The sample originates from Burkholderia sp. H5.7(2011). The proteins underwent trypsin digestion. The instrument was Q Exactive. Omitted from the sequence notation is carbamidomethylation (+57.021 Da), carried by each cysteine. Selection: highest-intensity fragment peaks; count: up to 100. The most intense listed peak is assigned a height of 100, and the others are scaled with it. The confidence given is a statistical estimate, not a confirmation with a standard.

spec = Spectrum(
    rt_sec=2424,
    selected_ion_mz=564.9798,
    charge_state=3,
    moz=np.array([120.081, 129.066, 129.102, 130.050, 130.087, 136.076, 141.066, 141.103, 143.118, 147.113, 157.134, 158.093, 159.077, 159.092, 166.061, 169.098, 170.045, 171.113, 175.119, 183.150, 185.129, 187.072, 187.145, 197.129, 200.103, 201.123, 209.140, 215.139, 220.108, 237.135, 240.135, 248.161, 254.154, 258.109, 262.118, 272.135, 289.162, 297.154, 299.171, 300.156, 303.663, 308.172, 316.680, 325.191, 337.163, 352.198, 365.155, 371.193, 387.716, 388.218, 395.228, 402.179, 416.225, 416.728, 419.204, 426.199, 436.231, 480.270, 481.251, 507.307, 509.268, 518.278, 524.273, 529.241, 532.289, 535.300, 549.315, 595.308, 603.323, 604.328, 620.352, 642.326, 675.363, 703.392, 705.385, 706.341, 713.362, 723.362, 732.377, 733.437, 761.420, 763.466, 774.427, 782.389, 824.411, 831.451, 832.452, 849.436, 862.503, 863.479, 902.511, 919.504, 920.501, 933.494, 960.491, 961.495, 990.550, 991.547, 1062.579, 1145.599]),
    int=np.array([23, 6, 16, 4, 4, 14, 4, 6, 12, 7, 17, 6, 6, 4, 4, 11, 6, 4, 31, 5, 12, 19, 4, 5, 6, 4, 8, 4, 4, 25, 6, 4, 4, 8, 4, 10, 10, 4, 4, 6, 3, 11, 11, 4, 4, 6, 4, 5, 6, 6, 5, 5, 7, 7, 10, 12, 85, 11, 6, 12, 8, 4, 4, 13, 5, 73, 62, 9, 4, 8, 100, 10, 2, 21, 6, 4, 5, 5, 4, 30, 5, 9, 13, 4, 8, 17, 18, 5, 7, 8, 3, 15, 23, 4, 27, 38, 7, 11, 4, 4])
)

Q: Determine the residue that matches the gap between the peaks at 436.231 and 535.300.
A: The residue matching the gap of 99.069 is valine (V), residue mass 99.068.

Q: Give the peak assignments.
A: 175.119 -> y1+ | 289.162 -> y2+ | 549.315 -> y4+ | 620.352 -> y5+ | 733.437 -> y6+ | 919.504 -> y8+ | 237.135 -> b2+ | 308.172 -> b3+ | 436.231 -> b4+ | 535.300 -> b5+ | 316.680 -> b6++ | 703.392 -> b7+ | 352.198 -> b7++ | 774.427 -> b8+ | 387.716 -> b8++ | 831.451 -> b9+ | 416.225 -> b9++ | 960.491 -> b10+ | 158.093 -> y1-NH3+ | 272.135 -> y2-NH3+ | 532.289 -> y4-NH3+ | 603.323 -> y5-NH3+ | 419.204 -> b4-NH3+ | 518.278 -> b5-NH3+ | 209.140 -> a2+ | 507.307 -> a5+ | 129.066 -> internal AG | 141.103 -> internal PA-CO | 157.134 -> internal LA-CO | 159.077 -> internal GE-CO | 169.098 -> internal PA | 185.129 -> internal LA | 187.072 -> internal GE | 197.129 -> internal VP | 200.103 -> internal AQ | 240.135 -> internal PAA | 258.109 -> internal AGE | 262.118 -> internal FN | 297.154 -> internal PAAG | 299.171 -> internal AQV | 300.156 -> internal GEL | 337.163 -> internal HAQ | 371.193 -> internal AGEL | 426.199 -> internal PAAGE | 120.081 -> imm(F) | 832.452 -> b9+ isotope

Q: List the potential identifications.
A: VHAQVPAAGELAIFNR
P(correct): 99%

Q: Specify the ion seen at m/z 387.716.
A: The annotation at m/z 387.716 is b8++, which stands for the first 8 residues (VHAQVPAA), charge 2+.

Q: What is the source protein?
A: Polyphosphate kinase (NCTC10661_04420, A0AAE8T4P5, Burkholderia cepacia), residues 119 to 134; number of other genes with the same peptide: 10.